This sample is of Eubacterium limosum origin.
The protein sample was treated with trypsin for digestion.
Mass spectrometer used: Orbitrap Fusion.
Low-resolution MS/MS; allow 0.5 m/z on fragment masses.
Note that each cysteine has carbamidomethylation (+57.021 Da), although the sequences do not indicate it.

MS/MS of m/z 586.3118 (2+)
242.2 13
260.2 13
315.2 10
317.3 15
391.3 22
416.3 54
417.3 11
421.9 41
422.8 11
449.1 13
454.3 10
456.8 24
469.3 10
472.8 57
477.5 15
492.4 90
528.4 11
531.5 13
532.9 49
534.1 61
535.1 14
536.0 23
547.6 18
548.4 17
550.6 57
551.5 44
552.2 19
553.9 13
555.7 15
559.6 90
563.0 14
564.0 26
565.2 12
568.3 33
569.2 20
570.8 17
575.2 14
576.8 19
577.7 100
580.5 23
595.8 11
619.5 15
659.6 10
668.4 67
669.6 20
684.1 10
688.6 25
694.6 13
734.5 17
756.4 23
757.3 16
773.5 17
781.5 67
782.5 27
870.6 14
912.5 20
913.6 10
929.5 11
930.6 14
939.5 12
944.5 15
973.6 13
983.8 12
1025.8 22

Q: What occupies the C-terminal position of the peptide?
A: Lysine, K.

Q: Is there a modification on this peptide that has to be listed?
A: Modifications to report: none.

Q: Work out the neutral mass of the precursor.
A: 1170.609 Da = 2 × (m/z − 1.00728).

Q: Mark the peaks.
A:
- y3, 317.3
- y4, 416.3
- y6, 668.4
- y7, 781.5
- y9++, 492.4
- y10++, 536.0
- b7, 756.4
- b3-H2O, 242.2
- b3 or y2, 260.2
- b4 or y7++, 391.3
- y8++ or b9++, 456.8
- y8 or b9, 912.5
- precursor-H2O++, 577.7
- y4 iso1, 417.3
- y6 iso1, 669.6
- y7 iso1, 782.5

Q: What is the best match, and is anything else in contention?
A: TSAMLHDVGIK
Confidence in the match: very high, 99%